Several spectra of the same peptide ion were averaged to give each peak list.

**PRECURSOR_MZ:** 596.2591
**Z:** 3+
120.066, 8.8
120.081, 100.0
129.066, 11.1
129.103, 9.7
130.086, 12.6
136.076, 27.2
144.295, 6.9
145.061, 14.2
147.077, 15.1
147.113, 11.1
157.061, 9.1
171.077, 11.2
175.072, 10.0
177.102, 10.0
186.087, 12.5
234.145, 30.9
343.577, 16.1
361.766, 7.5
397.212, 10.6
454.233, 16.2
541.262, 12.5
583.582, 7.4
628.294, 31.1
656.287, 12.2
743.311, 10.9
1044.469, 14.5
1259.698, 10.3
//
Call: SGFGQHESGSGQSSGYSK [very likely, 90%]
Chemical formula: C73H107N23O30
Calculated mass: 1785.7554 Da
Matched intensity: 77%
Protein: Hornerin (HRNR, Q86YZ3)
Organism: Homo sapiens
Residues the ladder does not order: S1-G2, F3-E7, S8-Q12
Interpreted peaks: {"immonium F": 120.081, "y1-H2O": 129.103, "y1-NH3": 130.086, "immonium Y": 136.076, "b2": 145.061, "internal SS-CO": 147.077, "y1": 147.113, "internal SS-H2O": 157.061, "internal SS": 175.072, "internal GQ": 186.087, "y2": 234.145, "y3": 397.212, "y4": 454.233, "y5": 541.262, "y6": 628.294, "b7": 743.311, "y11": 1044.469}

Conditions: This one is from Homo sapiens. Spectra were acquired by HCD fragmentation.